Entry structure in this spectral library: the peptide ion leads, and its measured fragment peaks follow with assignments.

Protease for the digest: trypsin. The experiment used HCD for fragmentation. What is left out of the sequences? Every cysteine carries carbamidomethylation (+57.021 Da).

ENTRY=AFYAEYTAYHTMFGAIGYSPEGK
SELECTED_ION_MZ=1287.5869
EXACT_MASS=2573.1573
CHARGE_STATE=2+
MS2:
191.118: 11% = a2; 204.134: 36% = y2; 219.112: 13% = b2; 227.102: 11% = int. PE; 235.108: 6% = int. YA; 284.124: 7% = int. PEG; 333.177: 6% = y3; 337.154: 6%; 364.150: 15% = int. YAE; 382.176: 27% = b3
412.219: 13% = y4-H2O; 430.230: 100% = y4; 453.214: 10% = b4; 499.255: 8% = y5-H2O; 517.262: 61% = y5; 536.247: 8%; 537.243: 6%; 554.262: 7% = a5; 582.254: 15% = b5; 680.324: 11% = y6
700.309: 8%; 717.328: 6% = a6; 737.344: 53% = y7; 745.324: 9% = b6; 758.361: 7%; 850.427: 16% = y8; 899.402: 10% = b8-H2O; 916.006: 15%; 921.449: 10%; 953.487: 13%
978.483: 27% = y10; 980.450: 6%; 992.455: 6%; 1125.548: 11% = y11; 1126.557: 12% = y11 iso1; 1217.531: 14% = b10; 1256.605: 18% = y12; 1278.591: 7% = precursor-H2O(2+); 1318.569: 12% = b11; 1319.575: 14% = b11 iso1
1357.651: 21% = y13; 1449.617: 9% = b12; 1476.684: 6% = y14-H2O; 1477.692: 6% = y14-NH3; 1494.705: 26% = y14; 1596.687: 9% = b13; 1653.712: 7% = b14; 1657.751: 18% = y15; 1724.739: 12% = b15; 1725.741: 19% = b15 iso1
1728.797: 14% = y16; 1829.891: 16%; 1831.003: 43%; 1832.975: 9%; 1837.836: 13% = b16; 1838.819: 17%; 1895.854: 8%; 1992.907: 7% = y18; 1993.908: 10% = y18 iso1; 2057.937: 9% = b18
2058.890: 12%; 2126.917: 6% = b19-H2O; 2145.948: 11%; 2146.979: 11%
Assignment confidence: 99%

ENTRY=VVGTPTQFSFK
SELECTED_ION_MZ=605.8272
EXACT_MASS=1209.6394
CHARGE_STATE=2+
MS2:
140.070: 2%; 147.112: 5% = y1; 157.096: 1% = int. VG; 159.076: 7% = int. GT; 171.112: 3% = int. TP-CO; 171.149: 100% = a2; 175.118: 1%; 181.096: 2% = int. TP-H2O; 199.107: 2% = int. TP; 199.144: 43% = b2
221.694: 1%; 233.128: 3%; 240.135: 2% = int. VGT-H2O; 255.170: 2%; 256.164: 15% = b3; 258.145: 3% = int. VGT; 261.124: 2%; 276.131: 2% = int. QF; 294.182: 6% = y2; 309.155: 9% = int. PTQ-H2O
311.207: 2%; 312.192: 2%; 327.165: 14% = int. PTQ; 339.166: 1%; 339.203: 3% = b4-H2O; 357.214: 3% = b4; 360.188: 1%; 381.213: 10% = y3; 387.983: 1%; 405.837: 1%
427.723: 14% = y7(2+); 446.240: 3%; 469.244: 6% = y8-H2O(2+); 474.238: 6% = int. PTQF; 491.259: 3%; 497.753: 11% = y9-H2O(2+); 498.255: 11% = y9-H2O(2+) iso1; 501.750: 1%; 528.281: 20% = y4; 543.253: 3%
547.284: 2% = y10-H2O(2+); 552.792: 2%; 561.272: 6%; 614.294: 5%; 632.305: 2%; 639.319: 6% = y5-NH3; 656.339: 9% = y5; 690.326: 2%; 701.321: 3%; 721.413: 2%
757.390: 10% = y6; 767.376: 2%; 769.156: 2%; 836.431: 6% = y7-H2O; 837.427: 6% = y7-H2O iso1; 854.439: 79% = y7; 918.558: 1%; 955.478: 2% = y8; 956.499: 2%; 994.489: 17% = y9-H2O
1012.509: 62% = y9; 1013.709: 2%; 1111.572: 6% = y10
Assignment confidence: 99%

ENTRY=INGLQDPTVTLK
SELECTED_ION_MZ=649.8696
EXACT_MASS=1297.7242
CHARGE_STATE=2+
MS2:
141.065: 8%; 143.117: 3% = int. GL-CO; 147.113: 21% = y1; 159.091: 3%; 171.113: 3% = int. GL; 172.072: 13% = int. NG; 175.087: 7%; 181.097: 3%; 183.113: 11%; 200.139: 11% = a2
205.064: 25%; 211.108: 14% = b2-NH3; 218.150: 9%; 228.134: 26% = b2; 240.135: 10%; 242.077: 6%; 242.115: 4%; 244.092: 7% = int. QD; 260.197: 9% = y2; 267.146: 9% = b3-H2O
268.129: 8% = b3-NH3; 270.108: 20%; 280.166: 6%; 285.156: 59% = b3; 286.120: 3%; 319.197: 18%; 330.111: 4%; 334.107: 23%; 353.217: 33%; 361.243: 28% = y3
370.246: 8%; 381.214: 9% = b4-NH3; 399.225: 9% = int. PTVT; 424.187: 3%; 442.252: 3% = y8-H2O(2+); 460.314: 4% = y4; 475.288: 19%; 496.241: 7%; 514.253: 4%; 618.306: 3%
658.413: 100% = y6; 661.366: 9%; 711.354: 3%; 755.409: 3%; 762.416: 15%; 773.441: 34% = y7; 778.406: 3%; 883.486: 8% = y8-H2O; 884.476: 23% = y8-NH3; 885.466: 15%
901.497: 36% = y8; 946.483: 14%; 964.491: 16%; 966.505: 3%; 973.438: 8%; 1014.590: 7% = y9; 1071.609: 33% = y10; 1094.531: 4%; 1150.565: 3%; 1151.593: 6%
1152.580: 3%; 1160.543: 3%; 1168.602: 8%; 1185.657: 7% = y11
Assignment confidence: 99%

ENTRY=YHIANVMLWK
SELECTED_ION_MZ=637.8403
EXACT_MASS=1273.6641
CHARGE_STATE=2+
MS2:
141.102: 3%; 147.113: 18% = y1; 159.092: 24% = imm. W; 166.061: 13%; 169.097: 3%; 173.129: 4%; 175.118: 11%; 186.087: 4% = int. AN; 187.144: 3%; 199.107: 3%
200.139: 11%; 201.123: 3%; 204.134: 3%; 219.149: 12%; 223.155: 10% = int. HI-CO; 227.103: 4%; 228.112: 8%; 228.133: 4%; 247.144: 5%; 251.150: 3% = int. HI
261.157: 3%; 273.135: 23% = a2; 284.103: 31%; 285.154: 4% = int. ANV; 288.170: 5%; 299.172: 5% = int. IAN; 301.129: 100% = b2; 316.165: 4% = y2-NH3; 333.192: 24% = y2; 370.247: 3%
399.082: 2%; 414.213: 22% = b3; 416.200: 4% = int. ANVM; 446.276: 10% = y3; 453.284: 3%; 491.247: 3%; 512.253: 3%; 521.775: 3%; 529.283: 14%; 530.775: 4%
556.310: 18% = y9(2+); 577.319: 4% = y4; 589.296: 3%; 599.294: 4% = b5; 605.270: 3%; 615.337: 13%; 620.337: 3%; 629.818: 4%; 642.367: 3%; 655.348: 3%
698.362: 13% = b6; 779.431: 4%; 781.423: 4%; 829.406: 11% = b7; 834.448: 5%; 861.466: 35% = y7; 916.420: 3%; 942.482: 11% = b8; 963.485: 9%; 974.549: 33% = y8
996.538: 4%; 1029.499: 9%; 1049.537: 3%; 1060.538: 4%
Assignment confidence: 85%
Lower-ranked matches: YHIANVMIWK, probability 10%

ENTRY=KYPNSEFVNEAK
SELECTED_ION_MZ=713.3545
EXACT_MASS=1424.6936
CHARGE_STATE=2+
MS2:
147.113: 12% = y1; 163.492: 2%; 166.374: 2%; 173.092: 4%; 173.128: 6%; 184.107: 4% = int. PN-CO; 201.089: 3%; 201.123: 16% = y2-NH3; 212.103: 19% = int. PN; 218.149: 17% = y2
244.092: 5% = int. NE; 247.144: 7% = int. FV; 274.155: 8% = b2-H2O; 274.186: 5%; 275.138: 12% = b2-NH3; 292.133: 4%; 292.164: 25% = b2; 298.928: 3%; 299.134: 6% = int. PNS; 329.181: 3% = y3-H2O
428.177: 13% = int. PNSE; 433.705: 3% = b7(2+); 458.579: 4%; 461.236: 23% = y4; 483.255: 5%; 559.267: 5% = y10-NH3(2+); 560.305: 7% = y5; 567.773: 48% = y10(2+); 575.248: 7% = int. PNSEF; 577.846: 4%
612.815: 4%; 649.307: 6% = y11(2+); 649.809: 6% = y11(2+) iso1; 674.309: 13% = int. PNSEFV; 696.375: 4%; 707.373: 16% = y6; 753.387: 18%; 836.426: 5% = y7; 861.378: 4%; 923.449: 31% = y8
988.448: 5%; 1020.489: 5%; 1037.487: 32% = y9; 1117.514: 7% = y10-NH3; 1134.538: 100% = y10; 1142.711: 4%; 1297.600: 15% = y11; 1298.946: 4%
Assignment confidence: 99%

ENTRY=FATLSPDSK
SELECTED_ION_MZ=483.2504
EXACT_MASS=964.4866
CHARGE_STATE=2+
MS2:
147.112: 57% = y1; 159.113: 17%; 173.128: 16%; 175.118: 29%; 185.091: 14%; 185.165: 10%; 187.106: 11%; 187.143: 32%; 191.118: 76% = a2; 199.180: 14%
201.086: 11%; 201.123: 12%; 207.112: 9%; 214.052: 9%; 215.138: 8%; 217.081: 13%; 218.149: 16%; 219.112: 44% = b2; 226.118: 17%; 234.144: 84% = y2
235.108: 30%; 238.081: 40%; 244.128: 12%; 249.089: 18%; 259.072: 89%; 261.155: 36%; 265.076: 37%; 266.078: 61%; 288.203: 37%; 298.139: 12%
300.119: 14% = int. SPD; 318.123: 12%; 320.159: 13% = b3; 330.165: 11%; 379.160: 14%; 386.968: 11%; 400.712: 13% = y8-H2O(2+); 424.218: 37%; 428.217: 9% = y4-H2O; 446.223: 100% = y4
450.197: 36%; 465.136: 11%; 480.220: 41%; 515.251: 9%; 533.256: 92% = y5; 535.235: 15%; 537.303: 30%; 549.264: 14%; 588.332: 16%; 606.265: 74%
627.255: 41%; 628.328: 9% = y6-H2O; 644.487: 10%; 646.343: 15% = y6; 650.387: 15%; 677.302: 10%; 686.334: 11%; 715.408: 39%; 747.383: 64% = y7; 779.433: 12%
800.413: 12% = y8-H2O; 818.419: 33% = y8; 866.458: 38%; 931.241: 9%
Assignment confidence: 99%